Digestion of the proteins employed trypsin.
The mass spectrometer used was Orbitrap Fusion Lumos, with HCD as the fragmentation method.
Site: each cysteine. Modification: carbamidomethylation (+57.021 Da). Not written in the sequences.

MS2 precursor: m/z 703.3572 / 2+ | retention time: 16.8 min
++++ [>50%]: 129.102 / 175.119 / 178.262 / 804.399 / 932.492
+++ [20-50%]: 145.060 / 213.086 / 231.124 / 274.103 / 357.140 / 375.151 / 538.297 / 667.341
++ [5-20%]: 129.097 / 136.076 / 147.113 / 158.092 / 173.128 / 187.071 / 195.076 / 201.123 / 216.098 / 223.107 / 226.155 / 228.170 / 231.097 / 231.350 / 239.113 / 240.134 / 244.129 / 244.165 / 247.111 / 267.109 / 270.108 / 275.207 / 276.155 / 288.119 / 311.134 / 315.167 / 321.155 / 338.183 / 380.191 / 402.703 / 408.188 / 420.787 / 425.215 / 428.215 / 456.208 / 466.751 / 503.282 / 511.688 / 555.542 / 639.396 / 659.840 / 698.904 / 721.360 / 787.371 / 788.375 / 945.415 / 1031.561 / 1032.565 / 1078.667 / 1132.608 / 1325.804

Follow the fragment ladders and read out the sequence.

The uncharged mass of the precursor at m/z 703.3572 (2+) is 1404.700 Da.

y ladder as read from the C-terminus, with water plus a proton (19.018) as the base:
y1 175.119: +156.101 = R
y2 338.183: +163.064 = Y
y3 425.215: +87.032 = S
y4 538.297: +113.082 = L/I
y5 667.341: +129.044 = E
y6 804.399: +137.058 = H
y7 932.492: +128.093 = K
y8 1031.561: +99.069 = V
y9 1132.608: +101.047 = T
What remains between the final y ion and the whole peptide (MH+)? 273.10 = possibly C(+57.02) + L/I, or S + W (order not shown)

b fragments, read from the N-terminus, starting with one proton (1.007):
b2 145.060: +144.053 = possibly G + S (order not shown)
b3 274.103: +129.043 = E
b4 375.151: +101.048 = T

Partial sequence: <gap 144.053>ETVKHELSYR. Read L as L or I.

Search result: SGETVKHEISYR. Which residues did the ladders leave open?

SG accounts for the 144.053 gap (calc. 144.053).
The peptide's calculated mass is 1404.700 Da.

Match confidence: 99%
Annotation: 136.076: imm. Y, 145.060: b2, 158.092: y1-NH3, 173.128: int(TV-CO), 175.119: y1, 187.071: int(GE), 201.123: int(TV), 213.086: int(ET-H2O), 228.170: int(VK), 231.097: int(ET), 239.113: int(HE-CO), 267.109: int(HE), 270.108: int(GET-H2O), 274.103: b3, 288.119: int(GET), 321.155: y2-NH3, 338.183: y2, 357.140: b4-H2O, 375.151: b4, 380.191: int(HEI), 402.703: y6^2, 408.188: y3-NH3, 425.215: y3, 456.208: b5-H2O, 466.751: y7^2, 538.297: y4, 659.840: y11^2, 667.341: y5, 721.360: b7-H2O, 787.371: y6-NH3, 788.375: y6-NH3 13C, 804.399: y6, 932.492: y7, 1031.561: y8, 1032.565: y8 13C, 1132.608: y9